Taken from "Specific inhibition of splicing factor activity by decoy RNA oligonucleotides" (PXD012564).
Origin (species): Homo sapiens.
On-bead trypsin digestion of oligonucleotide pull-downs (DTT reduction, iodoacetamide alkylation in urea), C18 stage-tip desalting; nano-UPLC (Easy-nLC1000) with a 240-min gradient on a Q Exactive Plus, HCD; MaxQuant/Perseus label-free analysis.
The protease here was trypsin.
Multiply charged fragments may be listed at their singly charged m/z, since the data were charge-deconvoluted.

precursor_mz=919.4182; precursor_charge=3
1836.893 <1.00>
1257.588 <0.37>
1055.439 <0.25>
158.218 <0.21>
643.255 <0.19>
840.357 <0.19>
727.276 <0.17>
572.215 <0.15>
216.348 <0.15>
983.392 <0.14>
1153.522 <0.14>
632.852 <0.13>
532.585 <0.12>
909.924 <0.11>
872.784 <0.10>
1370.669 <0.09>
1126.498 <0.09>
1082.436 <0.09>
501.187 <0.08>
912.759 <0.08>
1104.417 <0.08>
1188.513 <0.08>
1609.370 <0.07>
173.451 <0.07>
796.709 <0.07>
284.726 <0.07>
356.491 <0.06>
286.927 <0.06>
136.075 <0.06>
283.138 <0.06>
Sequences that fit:
  VTASHPFMTAVDLMEASQLC(+57.02)SMDSK - high
Elemental formula: C115H186N30O40S4
Calculated monoisotopic mass: 2755.2325 Da
Cleavages seen: 6 of 24
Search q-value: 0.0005
Taxon: Homo sapiens
Precursor neutral mass: 2755.233 Da
Peak assignments: 727.28 y6, 840.36 y7, 1055.44 y9, 1126.50 y10, 1257.59 b12, 1370.67 b13